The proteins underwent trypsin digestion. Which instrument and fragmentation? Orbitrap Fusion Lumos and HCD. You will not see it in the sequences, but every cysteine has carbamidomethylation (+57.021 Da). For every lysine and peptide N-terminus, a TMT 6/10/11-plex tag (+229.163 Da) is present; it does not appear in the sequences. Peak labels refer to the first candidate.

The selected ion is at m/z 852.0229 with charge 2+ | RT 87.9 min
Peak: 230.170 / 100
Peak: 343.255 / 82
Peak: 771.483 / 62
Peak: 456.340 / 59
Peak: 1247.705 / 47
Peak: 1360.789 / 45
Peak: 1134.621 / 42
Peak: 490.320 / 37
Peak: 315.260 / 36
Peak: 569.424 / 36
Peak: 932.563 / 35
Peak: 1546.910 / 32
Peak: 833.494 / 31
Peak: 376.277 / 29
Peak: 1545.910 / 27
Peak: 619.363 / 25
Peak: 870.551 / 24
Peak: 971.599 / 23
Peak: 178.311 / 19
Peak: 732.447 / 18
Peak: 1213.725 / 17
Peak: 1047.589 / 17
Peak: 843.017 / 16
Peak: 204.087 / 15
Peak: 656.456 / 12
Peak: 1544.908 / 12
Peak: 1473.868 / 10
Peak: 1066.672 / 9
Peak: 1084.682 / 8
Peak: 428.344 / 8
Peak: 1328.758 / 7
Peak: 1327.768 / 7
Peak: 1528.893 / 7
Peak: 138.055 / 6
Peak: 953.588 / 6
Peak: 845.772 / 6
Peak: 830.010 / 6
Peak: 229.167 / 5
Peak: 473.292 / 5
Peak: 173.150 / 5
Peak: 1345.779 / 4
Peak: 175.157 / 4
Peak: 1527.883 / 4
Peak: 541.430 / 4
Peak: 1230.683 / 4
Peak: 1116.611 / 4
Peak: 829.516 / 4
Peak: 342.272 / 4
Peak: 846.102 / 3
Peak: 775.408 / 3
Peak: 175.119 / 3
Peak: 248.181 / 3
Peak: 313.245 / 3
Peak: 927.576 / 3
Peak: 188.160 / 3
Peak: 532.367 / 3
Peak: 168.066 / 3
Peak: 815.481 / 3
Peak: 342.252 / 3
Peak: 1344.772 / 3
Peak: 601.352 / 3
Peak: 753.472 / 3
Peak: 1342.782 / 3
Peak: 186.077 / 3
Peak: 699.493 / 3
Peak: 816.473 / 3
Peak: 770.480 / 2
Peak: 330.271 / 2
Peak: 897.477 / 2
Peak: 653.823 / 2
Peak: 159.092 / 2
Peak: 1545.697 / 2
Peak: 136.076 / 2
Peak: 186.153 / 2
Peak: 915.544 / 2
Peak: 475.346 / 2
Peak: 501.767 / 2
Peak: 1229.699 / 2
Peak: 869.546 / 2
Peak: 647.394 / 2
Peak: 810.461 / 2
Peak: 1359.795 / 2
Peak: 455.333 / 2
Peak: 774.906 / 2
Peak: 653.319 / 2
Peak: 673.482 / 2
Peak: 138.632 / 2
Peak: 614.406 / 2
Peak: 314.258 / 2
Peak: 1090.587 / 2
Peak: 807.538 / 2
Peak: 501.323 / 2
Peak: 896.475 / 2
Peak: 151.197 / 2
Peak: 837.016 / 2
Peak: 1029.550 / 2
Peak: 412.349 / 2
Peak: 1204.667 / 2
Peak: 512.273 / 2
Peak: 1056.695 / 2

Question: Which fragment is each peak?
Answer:
230.170 → tag ion
315.260 → a1
343.255 → b1
376.277 → y1
428.344 → a2
456.340 → b2
473.292 → y2-NH3
490.320 → y2
541.430 → a3
569.424 → b3
601.352 → y3-H2O
619.363 → y3
656.456 → b4
732.447 → y4
753.472 → b5-H2O
771.483 → b5
815.481 → y5-H2O
816.473 → y5-NH3
833.494 → y5
843.017 → precursor-H2O²⁺
870.551 → b6
915.544 → y6-NH3
932.563 → y6
953.588 → b7-H2O
971.599 → b7
1047.589 → y7
1056.695 → a8
1066.672 → b8-H2O
1084.682 → b8
1116.611 → y8-H2O
1134.621 → y8
1213.725 → b9
1229.699 → y9-H2O
1230.683 → y9-NH3
1247.705 → y9
1327.768 → b10
1342.782 → y10-H2O
1360.789 → y10

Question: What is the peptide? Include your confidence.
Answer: IILSDVTLENK (confidence 0.99)
Likely interfering peptide: LSAIGGDEGTAWDDGAYDGVK [z=3] - y2 475.346, b3 501.323, y3 532.367, b4 614.406, y4 647.394, y5 810.461, b9 1029.550